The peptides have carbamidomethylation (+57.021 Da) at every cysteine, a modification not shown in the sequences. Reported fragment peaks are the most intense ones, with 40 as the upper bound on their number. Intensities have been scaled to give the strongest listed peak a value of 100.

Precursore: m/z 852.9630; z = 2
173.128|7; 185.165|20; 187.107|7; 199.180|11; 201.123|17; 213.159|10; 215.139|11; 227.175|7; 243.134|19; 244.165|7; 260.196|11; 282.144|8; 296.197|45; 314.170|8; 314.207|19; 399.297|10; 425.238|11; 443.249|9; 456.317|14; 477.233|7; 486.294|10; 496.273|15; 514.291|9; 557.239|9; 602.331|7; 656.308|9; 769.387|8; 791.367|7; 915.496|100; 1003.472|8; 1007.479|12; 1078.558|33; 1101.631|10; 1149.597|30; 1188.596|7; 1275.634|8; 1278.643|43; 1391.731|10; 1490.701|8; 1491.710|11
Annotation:
* 260.196 = y2 +LK
* 915.496 = y8
* 1078.558 = y9 +Y
* 1149.597 = y10 +A
* 1278.643 = y11 +E
* 1391.731 = y12 +I
* 201.123 = b2 +IS
* 314.207 = b3 +L
* 296.197 = b3-H2O
* 173.128 = a2
* 185.165 = internal-VL-CO
* 199.180 = internal-LI-CO
* 213.159 = internal-VL
* 215.139 = internal-IE-CO
* 227.175 = internal-LI
* 243.134 = internal-IE
* 314.170 = internal-IEA
* 443.249 = internal-SLIE
* 477.233 = internal-IEAY
* 557.239 = internal-PMAQE
* 656.308 = internal-PMAQEV
Sequence: ISLIEAYPMAQEVLK (confidence 0.99)
Mods: none | Chemical formula: C78H129N17O23S | Monoisotopic mass: 1703.9168 Da | Share of listed intensity explained: 71% | Backbone bonds with an ion: 7 of 14 | Protein: DNA-directed DNA polymerase (dpbF, O67416) | Residues the ladder does not order: I1-S2, P8-V13, L14-K15

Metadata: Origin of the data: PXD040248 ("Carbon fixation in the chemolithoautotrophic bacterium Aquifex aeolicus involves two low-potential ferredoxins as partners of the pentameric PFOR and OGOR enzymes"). Species: Aquifex aeolicus. The sample: strain: VF5; material: cells; medium: SME mineral medium with thiosulfate under H2/CO2; time: late exponential phase; extract: total protein extract (5% SDS), S-Trap digestion. Protease used: trypsin. Instrument: Q Exactive, HCD.